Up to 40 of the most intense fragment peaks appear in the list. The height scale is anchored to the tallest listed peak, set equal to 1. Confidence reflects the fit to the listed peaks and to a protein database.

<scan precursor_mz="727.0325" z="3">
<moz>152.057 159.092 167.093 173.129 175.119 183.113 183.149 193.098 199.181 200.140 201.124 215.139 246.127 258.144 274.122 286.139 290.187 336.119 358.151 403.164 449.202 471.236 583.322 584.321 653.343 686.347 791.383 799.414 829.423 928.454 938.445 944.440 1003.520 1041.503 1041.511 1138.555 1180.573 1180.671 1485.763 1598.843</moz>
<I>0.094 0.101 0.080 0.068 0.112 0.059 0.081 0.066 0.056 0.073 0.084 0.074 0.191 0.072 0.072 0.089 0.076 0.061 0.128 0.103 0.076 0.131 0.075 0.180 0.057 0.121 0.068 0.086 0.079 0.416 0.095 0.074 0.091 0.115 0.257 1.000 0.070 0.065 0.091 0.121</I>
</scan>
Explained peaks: 1138.56 -> y10, 928.45 -> b7, 584.32 -> b4, 471.24 -> b3, 358.15 -> b2, 1041.50 -> y9, 159.09 -> immonium W, 799.41 -> b6, 201.12 -> int. LS, 167.09 -> a1, 829.42 -> y7, 173.13 -> int. LS-CO, 183.11 -> int. LS-H2O, 653.34 -> b5-H2O
Peptide: [Carbamidomethyl]-HYLLSQEIPPDWDQGPVK (confidence 60%); alternatively H[Carbamidomethyl]YLLSQEIPPDWDQGPVK (confidence 10%); alternatively something else (confidence 30%)
The site of the modification is ambiguous.
Precursor neutral mass: 2178.076 Da

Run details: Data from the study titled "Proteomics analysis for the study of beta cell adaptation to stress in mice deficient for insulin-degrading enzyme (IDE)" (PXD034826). Sample source (organism): Mus musculus. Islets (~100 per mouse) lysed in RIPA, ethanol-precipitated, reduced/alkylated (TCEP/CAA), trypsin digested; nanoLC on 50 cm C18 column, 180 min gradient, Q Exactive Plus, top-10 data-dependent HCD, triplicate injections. The sample: strain: NOD; material: pancreatic islets. Proteins were proteolysed with trypsin. Fragments with a clear isotope pattern were recalculated as singly charged ions.